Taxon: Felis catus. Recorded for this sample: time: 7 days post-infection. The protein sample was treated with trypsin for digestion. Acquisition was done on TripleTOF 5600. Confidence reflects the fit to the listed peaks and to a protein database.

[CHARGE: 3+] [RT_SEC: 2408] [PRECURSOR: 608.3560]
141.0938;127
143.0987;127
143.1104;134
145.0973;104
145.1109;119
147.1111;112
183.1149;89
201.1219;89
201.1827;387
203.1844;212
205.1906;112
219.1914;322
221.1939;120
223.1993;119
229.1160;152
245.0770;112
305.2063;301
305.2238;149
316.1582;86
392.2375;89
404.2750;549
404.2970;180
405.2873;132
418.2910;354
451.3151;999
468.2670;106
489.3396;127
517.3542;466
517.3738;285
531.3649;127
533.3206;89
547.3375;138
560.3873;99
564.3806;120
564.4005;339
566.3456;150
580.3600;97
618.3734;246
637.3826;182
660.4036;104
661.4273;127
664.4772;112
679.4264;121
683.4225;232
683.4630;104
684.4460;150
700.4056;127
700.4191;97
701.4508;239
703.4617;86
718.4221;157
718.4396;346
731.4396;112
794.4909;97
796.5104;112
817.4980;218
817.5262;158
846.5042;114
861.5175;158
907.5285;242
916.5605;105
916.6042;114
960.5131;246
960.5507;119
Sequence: (+304.21)-ELAIDNIIGEK(+304.21) [98%]
Calculated mass: 1822.0661 Da
Mass error: -10.9 ppm
Matched intensity: 18%
Bonds covered: 7 of 10
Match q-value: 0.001
Observed mass: 1822.046 Da
Peak assignments:
451.3151,y1
547.3375,b2
580.3600,y2
618.3734,b3
637.3826,y3
846.5042,b5
960.5131,b6
960.5507,y6-NH3